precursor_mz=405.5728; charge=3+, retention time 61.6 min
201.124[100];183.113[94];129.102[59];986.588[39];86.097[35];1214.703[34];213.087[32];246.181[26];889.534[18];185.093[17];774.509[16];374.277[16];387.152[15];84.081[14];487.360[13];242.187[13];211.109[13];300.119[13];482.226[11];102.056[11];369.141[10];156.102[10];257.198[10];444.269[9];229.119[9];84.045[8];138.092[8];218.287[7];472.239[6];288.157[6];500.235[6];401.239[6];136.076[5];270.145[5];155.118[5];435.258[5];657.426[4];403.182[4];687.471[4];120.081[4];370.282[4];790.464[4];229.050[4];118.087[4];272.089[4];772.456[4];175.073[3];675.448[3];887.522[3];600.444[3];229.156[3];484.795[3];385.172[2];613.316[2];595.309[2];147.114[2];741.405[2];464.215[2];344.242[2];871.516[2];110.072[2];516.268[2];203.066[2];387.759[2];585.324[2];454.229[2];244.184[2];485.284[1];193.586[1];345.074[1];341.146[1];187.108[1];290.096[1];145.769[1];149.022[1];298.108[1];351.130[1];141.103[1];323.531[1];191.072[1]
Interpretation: EVPDSSILKKV
Confidence: 0.99
Alternatives: n/a
Mods: none
Chemical formula: C54H95N13O18
Calculated monoisotopic mass: 1213.6918 Da
Intensity explained: 55%
Backbone bonds with an ion: 9 of 10
Precursor neutral mass: 1213.697 Da
Order not shown by the fragments: E1-V2
Fragment ions: 84.045 [E-H2O immonium] | 84.081 [K-NH3 immonium] | 86.097 [L/I immonium] | 102.056 [a1] | 118.087 [y1] | 201.124 [a2] | 211.109 [b2-H2O] | 229.119 [b2] | 229.156 [y2-NH3] | 244.184 [y4++] | 246.181 [y2] | 270.145 [internal-SSI-H2O] | 272.089 [internal-DSS-H2O] | 288.157 [internal-SSI] | 290.096 [internal-DSS] | 300.119 [internal-PDS] | 344.242 [y6++] | 370.282 [internal-LKK] | 374.277 [y3] | 387.152 [internal-PDSS] | 387.759 [y7++] | 401.239 [internal-SSIL] | 403.182 [internal-DSSI] | 484.795 [y9-H2O++] | 485.284 [y9-NH3++] | 487.360 [y4] | 500.235 [internal-PDSSI] | 600.444 [y5] | 613.316 [internal-PDSSIL] | 687.471 [y6] | 774.509 [y7] | 889.534 [y8] | 986.588 [y9] | 1214.703 [parent]

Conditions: The material is from Homo sapiens. The study maps the MHC class I immunopeptidome of human melanoma to identify tumor antigens for immunotherapy. HLA class I-bound peptides were immunopurified and sequenced by LC-MS/MS, and the peptides were identified against sample-specific databases built from RNA-sequencing. The deposited runs come from several melanoma samples (cell lines or tumor tissues), each injected once or twice, with no treatment groups. Sample details: extract: MHC class I immunoprecipitated peptides. A protease was not used on the sample before the peptides were measured. The instrument in this experiment was orbitrap.